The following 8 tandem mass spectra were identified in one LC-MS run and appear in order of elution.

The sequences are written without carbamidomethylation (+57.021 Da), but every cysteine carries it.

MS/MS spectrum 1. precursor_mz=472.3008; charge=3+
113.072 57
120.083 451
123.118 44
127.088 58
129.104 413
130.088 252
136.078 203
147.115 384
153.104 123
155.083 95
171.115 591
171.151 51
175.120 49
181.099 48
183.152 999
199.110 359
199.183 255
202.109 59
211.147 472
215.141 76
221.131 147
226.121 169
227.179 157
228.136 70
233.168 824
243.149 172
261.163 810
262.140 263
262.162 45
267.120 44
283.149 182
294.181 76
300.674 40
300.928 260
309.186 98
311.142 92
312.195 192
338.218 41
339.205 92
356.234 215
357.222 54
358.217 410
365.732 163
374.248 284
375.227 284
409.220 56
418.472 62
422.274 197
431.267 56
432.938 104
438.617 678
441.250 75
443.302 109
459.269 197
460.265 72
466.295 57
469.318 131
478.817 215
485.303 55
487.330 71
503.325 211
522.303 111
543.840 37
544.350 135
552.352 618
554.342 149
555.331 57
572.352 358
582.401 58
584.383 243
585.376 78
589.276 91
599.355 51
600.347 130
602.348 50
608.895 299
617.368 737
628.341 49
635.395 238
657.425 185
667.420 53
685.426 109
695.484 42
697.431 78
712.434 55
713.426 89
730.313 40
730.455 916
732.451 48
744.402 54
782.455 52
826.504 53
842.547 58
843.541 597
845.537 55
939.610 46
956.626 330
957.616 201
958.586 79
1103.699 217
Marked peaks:
ion	m/z
y(1)	147.115
y(2)	262.140
y(3)	375.227
y(4)	503.325
y(5)	617.368
y(5)(2+)	309.186
y(6)	730.455
y(6)(2+)	365.732
y(7)	843.541
y(7)(2+)	422.274
y(8)	956.626
y(8)(2+)	478.817
y(9)	1103.699
y(9)(2+)	552.352
y(10)(2+)	608.895
y(11)(2+)	657.425
y(11)(3+)	438.617
b(2)	199.110
b(3)	312.195
b(4)	459.269
b(5)	572.352
y(1)-18	129.104
y(1)-17	130.088
y(3)-18	357.222
y(5)-18	599.355
y(5)-17	600.347
y(5)-17(2+)	300.674
y(6)-17	713.426
y(9)-17(2+)	543.840
b(2)-18	181.099
b(5)-18	554.342
b(6)-18	667.420
a(2)	171.115
a(4)	431.267
p-18(3+)	466.295
internal PI-28	183.152
internal LI-28	199.183
internal PI	211.147
internal LI	227.179
internal IN	228.136
internal IF-28	233.168
internal NK	243.149
internal IF	261.163
internal INK	356.234
internal PIF	358.217
internal IFL	374.248
internal IINK	469.318
immonium F	120.083
ID: TPIFLIINKIDK (near certain)
Precursor error: +14.8 ppm

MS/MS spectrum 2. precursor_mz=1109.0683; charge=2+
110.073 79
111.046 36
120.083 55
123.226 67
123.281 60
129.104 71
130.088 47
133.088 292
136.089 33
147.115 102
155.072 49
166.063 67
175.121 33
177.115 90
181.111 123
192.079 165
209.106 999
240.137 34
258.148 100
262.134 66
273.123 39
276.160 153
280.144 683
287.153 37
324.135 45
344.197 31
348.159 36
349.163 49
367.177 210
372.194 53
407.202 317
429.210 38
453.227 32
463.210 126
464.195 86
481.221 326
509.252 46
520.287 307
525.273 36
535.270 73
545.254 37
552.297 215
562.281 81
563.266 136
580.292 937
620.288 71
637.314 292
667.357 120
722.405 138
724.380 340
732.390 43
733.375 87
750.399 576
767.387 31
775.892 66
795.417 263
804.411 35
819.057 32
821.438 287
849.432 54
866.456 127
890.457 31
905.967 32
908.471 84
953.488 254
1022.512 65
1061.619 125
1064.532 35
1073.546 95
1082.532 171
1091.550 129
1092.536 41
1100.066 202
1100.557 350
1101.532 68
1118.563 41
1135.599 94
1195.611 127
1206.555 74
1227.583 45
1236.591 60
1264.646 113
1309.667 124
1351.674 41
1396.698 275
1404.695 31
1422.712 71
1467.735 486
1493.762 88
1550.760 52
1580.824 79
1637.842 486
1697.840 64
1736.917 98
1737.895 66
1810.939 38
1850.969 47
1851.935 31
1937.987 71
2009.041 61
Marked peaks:
ion	m/z
y(1)	147.115
y(2)	276.160
y(3)	407.202
y(4)	520.287
y(5)	667.357
y(6)	724.380
y(7)	795.417
y(8)	866.456
y(9)	953.488
y(10)	1082.532
y(11)	1195.611
y(12)	1309.667
y(13)	1396.698
y(14)	1467.735
y(15)	1580.824
y(16)	1637.842
y(17)	1736.917
y(18)	1850.969
y(19)	1937.987
y(20)	2009.041
y(21)(2+)	1073.546
b(2)	209.106
b(3)	280.144
b(4)	367.177
b(5)	481.221
b(6)	580.292
b(7)	637.314
b(8)	750.399
b(9)	821.438
b(10)	908.471
b(11)	1022.512
b(12)	1135.599
b(13)	1264.646
b(14)	1351.674
b(15)	1422.712
b(16)	1493.762
b(17)(2+)	775.892
b(18)	1697.840
b(18)(2+)	849.432
b(19)	1810.939
b(19)(2+)	905.967
y(1)-18	129.104
y(1)-17	130.088
y(2)-18	258.148
y(10)-18	1064.532
b(3)-18	262.134
b(4)-18	349.163
b(5)-18	463.210
b(5)-17	464.195
b(6)-18	562.281
b(6)-17	563.266
b(7)-17	620.288
b(8)-18	732.390
b(8)-17	733.375
b(9)-17	804.411
b(10)-18	890.457
b(15)-18	1404.695
a(2)	181.111
a(5)	453.227
a(6)	552.297
a(8)	722.405
p-18(2+)	1100.066
p-17(2+)	1100.557
internal ASN	273.123
internal ASNV	372.194
immonium H	110.073
immonium F	120.083
ID: AHASNVGIASNLESAAGFLMEK (near certain)
Precursor error: +14.6 ppm

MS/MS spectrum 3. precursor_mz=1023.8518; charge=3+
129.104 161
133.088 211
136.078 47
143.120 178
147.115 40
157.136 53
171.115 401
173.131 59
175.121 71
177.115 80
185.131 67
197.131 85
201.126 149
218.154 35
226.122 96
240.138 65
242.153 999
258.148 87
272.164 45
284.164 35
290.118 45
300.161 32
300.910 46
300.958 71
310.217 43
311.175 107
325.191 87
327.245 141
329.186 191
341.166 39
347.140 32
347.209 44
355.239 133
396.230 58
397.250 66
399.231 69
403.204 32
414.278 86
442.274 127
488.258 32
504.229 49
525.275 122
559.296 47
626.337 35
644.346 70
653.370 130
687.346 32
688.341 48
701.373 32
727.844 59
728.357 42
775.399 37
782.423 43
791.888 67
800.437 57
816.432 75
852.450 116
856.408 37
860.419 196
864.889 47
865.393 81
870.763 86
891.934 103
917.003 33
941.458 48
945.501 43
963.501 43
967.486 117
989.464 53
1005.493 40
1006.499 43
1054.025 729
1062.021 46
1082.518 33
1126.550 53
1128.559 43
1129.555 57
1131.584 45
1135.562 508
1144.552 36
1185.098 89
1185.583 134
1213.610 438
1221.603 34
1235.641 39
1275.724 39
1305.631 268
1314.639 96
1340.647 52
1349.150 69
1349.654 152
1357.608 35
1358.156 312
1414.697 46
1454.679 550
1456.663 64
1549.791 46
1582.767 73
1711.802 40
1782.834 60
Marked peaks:
ion	m/z
y(1)	175.121
y(3)	347.209
y(7)	852.450
y(8)	967.486
y(9)	1082.518
y(12)	1357.608
y(13)	1454.679
y(13)(2+)	727.844
y(14)	1582.767
y(14)(2+)	791.888
y(15)	1711.802
y(15)(2+)	856.408
y(16)	1782.834
y(16)(2+)	891.934
y(17)(2+)	941.458
y(18)(2+)	1005.493
y(19)(2+)	1054.025
y(20)(2+)	1135.562
y(21)(2+)	1185.098
y(22)(2+)	1213.610
y(23)(2+)	1314.639
y(24)(2+)	1358.156
y(25)(2+)	1414.697
b(2)	171.115
b(3)	242.153
b(4)	355.239
b(5)	442.274
b(6)	644.346
b(7)	701.373
b(8)	800.437
b(9)	963.501
b(24)(2+)	1305.631
y(20)-18(2+)	1126.550
y(24)-18(2+)	1349.150
y(24)-17(2+)	1349.654
b(6)-18	626.337
b(8)-18	782.423
b(9)-18	945.501
a(2)	143.120
a(4)	327.245
a(5)	414.278
internal LA-28	157.136
internal LS-28	173.131
internal LA	185.131
internal LS	201.126
internal PQ	226.122
internal EK-18	240.138
internal EK	258.148
internal ALS	272.164
internal SW[Oxidation]	290.118
internal VAE	300.161
internal AEK-18	311.175
internal PQV	325.191
internal AEK	329.186
internal SW[Oxidation]G	347.140
internal PQVA	396.230
internal LSW[Oxidation]	403.204
internal VYPQ	488.258
internal PQVAE	525.275
internal PQVAEK	653.370
immonium Y	136.078
ID: GLALSW[Oxidation]GVYPQVAEKPSSTDDMFNLATR (near certain)
Precursor error: +13.8 ppm

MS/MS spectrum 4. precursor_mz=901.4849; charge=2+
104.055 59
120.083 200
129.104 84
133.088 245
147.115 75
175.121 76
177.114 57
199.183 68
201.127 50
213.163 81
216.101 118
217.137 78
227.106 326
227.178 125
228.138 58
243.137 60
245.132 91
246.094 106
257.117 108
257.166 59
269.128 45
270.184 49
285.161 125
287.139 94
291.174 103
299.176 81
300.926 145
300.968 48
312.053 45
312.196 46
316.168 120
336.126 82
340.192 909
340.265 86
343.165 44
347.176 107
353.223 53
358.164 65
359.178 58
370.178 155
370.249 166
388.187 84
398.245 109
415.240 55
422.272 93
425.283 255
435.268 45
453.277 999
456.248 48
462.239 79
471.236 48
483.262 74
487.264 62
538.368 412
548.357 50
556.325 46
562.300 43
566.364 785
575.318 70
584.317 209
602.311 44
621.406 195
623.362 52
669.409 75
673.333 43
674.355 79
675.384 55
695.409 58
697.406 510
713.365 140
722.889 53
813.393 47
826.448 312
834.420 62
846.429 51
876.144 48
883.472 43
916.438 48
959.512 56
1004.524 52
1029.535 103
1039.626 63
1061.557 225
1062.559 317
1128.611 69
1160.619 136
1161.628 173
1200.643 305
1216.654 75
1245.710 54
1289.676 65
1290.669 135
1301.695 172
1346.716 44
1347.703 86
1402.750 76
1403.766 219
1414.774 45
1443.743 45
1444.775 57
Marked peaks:
ion	m/z
y(1)	147.115
y(10)	1200.643
y(11)	1301.695
y(12)	1414.774
b(2)	216.101
b(3)	287.139
b(4)	388.187
y(1)-18	129.104
y(2)-18	257.166
y(3)-18	370.249
b(3)-18	269.128
b(4)-18	370.178
b(5)-18	483.262
b(6)-18	584.317
immonium M	104.055
ID: TNATITPENVMEIIQK (very likely)
Precursor error: +14.5 ppm

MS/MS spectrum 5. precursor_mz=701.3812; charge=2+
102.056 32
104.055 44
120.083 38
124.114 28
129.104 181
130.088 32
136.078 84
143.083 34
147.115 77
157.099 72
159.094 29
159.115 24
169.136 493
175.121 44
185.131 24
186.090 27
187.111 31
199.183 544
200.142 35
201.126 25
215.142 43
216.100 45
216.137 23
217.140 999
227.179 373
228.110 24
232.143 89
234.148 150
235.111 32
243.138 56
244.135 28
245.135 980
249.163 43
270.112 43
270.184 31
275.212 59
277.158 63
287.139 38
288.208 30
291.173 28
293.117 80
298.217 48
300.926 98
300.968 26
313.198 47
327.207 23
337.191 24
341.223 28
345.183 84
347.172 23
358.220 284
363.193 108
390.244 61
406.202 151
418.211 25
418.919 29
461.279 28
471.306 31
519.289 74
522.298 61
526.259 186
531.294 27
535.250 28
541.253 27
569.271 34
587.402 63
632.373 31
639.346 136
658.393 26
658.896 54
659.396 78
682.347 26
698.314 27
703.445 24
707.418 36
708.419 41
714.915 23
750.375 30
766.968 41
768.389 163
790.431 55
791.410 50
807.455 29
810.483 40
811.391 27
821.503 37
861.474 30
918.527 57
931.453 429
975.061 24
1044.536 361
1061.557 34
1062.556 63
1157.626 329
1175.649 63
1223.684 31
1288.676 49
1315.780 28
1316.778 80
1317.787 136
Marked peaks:
ion	m/z
y(1)	147.115
y(2)	234.148
y(3)	363.193
y(4)	526.259
y(5)	639.346
y(6)	768.389
y(7)	931.453
y(8)	1044.536
y(9)	1157.626
y(10)	1288.676
b(2)	245.135
b(3)	358.220
b(4)	471.306
y(1)-18	129.104
y(1)-17	130.088
y(2)-18	216.137
y(3)-18	345.183
y(6)-18	750.375
a(2)	217.140
internal IL-28	199.183
internal EL-28	215.142
internal IL	227.179
internal EL	243.138
internal LY-28	249.163
internal LY	277.158
internal YE	293.117
internal ILY	390.244
internal LYE	406.202
internal ILYE	519.289
internal ELYE	535.250
internal YELY	569.271
immonium E	102.056
immonium M	104.055
immonium Y	136.078
ID: IMILYELYESK (near certain)
Precursor error: +15.5 ppm

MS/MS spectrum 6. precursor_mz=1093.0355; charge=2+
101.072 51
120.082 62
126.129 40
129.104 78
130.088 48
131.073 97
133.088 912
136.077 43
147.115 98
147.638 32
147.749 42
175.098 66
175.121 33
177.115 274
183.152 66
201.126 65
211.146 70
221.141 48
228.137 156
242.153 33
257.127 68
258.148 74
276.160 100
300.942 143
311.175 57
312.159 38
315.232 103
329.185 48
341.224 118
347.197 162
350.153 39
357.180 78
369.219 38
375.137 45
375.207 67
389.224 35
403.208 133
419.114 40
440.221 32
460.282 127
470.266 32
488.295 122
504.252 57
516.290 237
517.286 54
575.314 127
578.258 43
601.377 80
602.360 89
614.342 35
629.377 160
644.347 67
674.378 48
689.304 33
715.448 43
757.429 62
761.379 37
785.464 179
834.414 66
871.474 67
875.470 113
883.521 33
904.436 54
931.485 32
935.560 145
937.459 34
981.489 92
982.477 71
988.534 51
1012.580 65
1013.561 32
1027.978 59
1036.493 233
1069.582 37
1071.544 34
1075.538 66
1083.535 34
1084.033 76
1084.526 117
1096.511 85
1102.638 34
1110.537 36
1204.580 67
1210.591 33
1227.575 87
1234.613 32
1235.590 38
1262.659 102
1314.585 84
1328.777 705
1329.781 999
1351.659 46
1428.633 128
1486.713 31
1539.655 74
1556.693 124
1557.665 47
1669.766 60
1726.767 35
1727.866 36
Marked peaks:
ion	m/z
y(1)	147.115
y(2)	276.160
y(3)	347.197
y(4)	460.282
y(5)	575.314
y(6)	674.378
y(7)	834.414
y(8)	981.489
y(9)	1096.511
y(10)	1227.575
y(11)	1314.585
y(12)	1428.633
y(13)	1556.693
y(14)	1669.766
y(18)(2+)	1036.493
b(2)	211.146
b(4)	369.219
b(5)	516.290
b(6)	629.377
b(7)	757.429
b(8)	871.474
b(11)	1204.580
b(12)	1351.659
y(1)-18	129.104
y(1)-17	130.088
y(2)-18	258.148
y(3)-18	329.185
y(13)-17	1539.655
y(18)-17(2+)	1027.978
b(10)-18	1071.544
a(2)	183.152
a(4)	341.224
a(5)	488.295
a(6)	601.377
p-18(2+)	1084.033
p-17(2+)	1084.526
internal CVD	375.137
internal FIQ	389.224
internal PTGFIQ	644.347
immonium Q	101.072
immonium F	120.082
ID: IPTGFIQNSMDFCVDLAEK (near certain)
Precursor error: +15.2 ppm

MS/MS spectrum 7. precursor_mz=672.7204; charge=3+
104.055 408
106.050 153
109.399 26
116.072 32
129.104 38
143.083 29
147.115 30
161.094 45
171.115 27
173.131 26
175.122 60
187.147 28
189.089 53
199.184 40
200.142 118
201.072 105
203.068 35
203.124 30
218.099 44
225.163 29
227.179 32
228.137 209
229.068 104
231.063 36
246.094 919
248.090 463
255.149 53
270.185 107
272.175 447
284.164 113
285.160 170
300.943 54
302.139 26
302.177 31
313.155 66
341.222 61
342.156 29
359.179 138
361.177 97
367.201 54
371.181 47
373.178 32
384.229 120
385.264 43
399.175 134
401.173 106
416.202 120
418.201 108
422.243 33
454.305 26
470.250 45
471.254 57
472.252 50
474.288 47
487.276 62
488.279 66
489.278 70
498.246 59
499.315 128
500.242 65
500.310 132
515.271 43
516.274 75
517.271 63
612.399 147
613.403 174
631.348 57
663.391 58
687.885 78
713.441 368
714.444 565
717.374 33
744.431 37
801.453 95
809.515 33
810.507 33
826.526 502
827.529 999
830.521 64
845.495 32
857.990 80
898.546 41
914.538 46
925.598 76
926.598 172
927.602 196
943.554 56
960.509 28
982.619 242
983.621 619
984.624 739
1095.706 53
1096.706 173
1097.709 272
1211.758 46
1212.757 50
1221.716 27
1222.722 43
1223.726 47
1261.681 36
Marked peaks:
ion	m/z
y(1)	147.115
y(7)	717.374
y(8)	845.495
y(9)	960.509
y(12)	1261.681
y(12)(2+)	631.348
y(13)(2+)	687.885
y(14)(2+)	744.431
y(15)(2+)	801.453
y(16)(2+)	857.990
y(17)(2+)	914.538
b(2)	189.089
b(3)	302.177
b(9)	943.554
y(1)-18	129.104
y(9)-17(2+)	472.252
b(3)-18	284.164
a(2)	161.094
ID: STLLNILSTLDKPTSGEVK (very likely)
Precursor error: +12.1 ppm

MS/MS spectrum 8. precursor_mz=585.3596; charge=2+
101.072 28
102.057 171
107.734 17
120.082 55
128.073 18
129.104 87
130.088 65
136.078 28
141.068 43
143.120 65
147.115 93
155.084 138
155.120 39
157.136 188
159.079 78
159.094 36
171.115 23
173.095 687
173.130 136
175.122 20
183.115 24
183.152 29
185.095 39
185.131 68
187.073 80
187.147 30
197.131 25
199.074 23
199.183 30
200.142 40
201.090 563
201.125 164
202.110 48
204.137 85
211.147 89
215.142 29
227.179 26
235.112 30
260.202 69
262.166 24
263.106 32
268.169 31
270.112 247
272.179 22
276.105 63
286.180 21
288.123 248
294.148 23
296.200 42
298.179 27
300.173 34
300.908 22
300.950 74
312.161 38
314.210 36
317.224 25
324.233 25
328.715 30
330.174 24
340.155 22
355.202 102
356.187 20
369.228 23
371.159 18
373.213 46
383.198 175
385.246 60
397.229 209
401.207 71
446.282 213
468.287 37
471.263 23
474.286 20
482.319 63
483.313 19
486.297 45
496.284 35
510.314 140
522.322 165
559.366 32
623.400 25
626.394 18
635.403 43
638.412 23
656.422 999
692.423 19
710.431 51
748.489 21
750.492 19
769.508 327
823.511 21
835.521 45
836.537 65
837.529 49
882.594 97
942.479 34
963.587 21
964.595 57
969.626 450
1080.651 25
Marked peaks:
ion	m/z
y(1)	147.115
y(2)	260.202
y(3)	446.282
y(4)	559.366
y(5)	656.422
y(5)(2+)	328.715
y(6)	769.508
y(7)	882.594
y(8)	969.626
b(2)	201.090
b(3)	288.123
b(4)	401.207
y(1)-18	129.104
y(1)-17	130.088
y(9)-18	1080.651
b(3)-18	270.112
b(4)-18	383.198
b(5)-18	496.284
a(2)	173.095
a(4)	373.213
internal SL-28	173.130
internal SL-18	183.115
internal LP-28	183.152
internal LL-28	199.183
internal SL	201.125
internal LP	211.147
internal LL	227.179
internal LW-28	272.179
internal SLL-18	296.200
internal LW	300.173
internal SLL	314.210
internal LLP	324.233
internal PLW	397.229
internal LPLW	510.314
immonium E	102.057
immonium W	159.094
ID: AESLLPLWLK (near certain)
Precursor error: +16.3 ppm

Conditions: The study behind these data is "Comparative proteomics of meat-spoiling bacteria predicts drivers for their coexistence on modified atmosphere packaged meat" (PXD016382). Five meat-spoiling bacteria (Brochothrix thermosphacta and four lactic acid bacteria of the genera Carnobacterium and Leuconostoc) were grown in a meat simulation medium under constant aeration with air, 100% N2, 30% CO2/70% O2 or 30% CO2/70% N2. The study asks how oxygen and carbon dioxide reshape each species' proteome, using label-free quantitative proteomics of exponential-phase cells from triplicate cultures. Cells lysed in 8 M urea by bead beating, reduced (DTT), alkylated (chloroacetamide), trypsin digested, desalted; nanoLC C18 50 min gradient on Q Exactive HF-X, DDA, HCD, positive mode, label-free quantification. The sample: material: bacterial cells; medium: meat simulation medium; time: exponential growth phase. The proteins had been digested by trypsin. Acquisition: HCD on Q Exactive HF-X.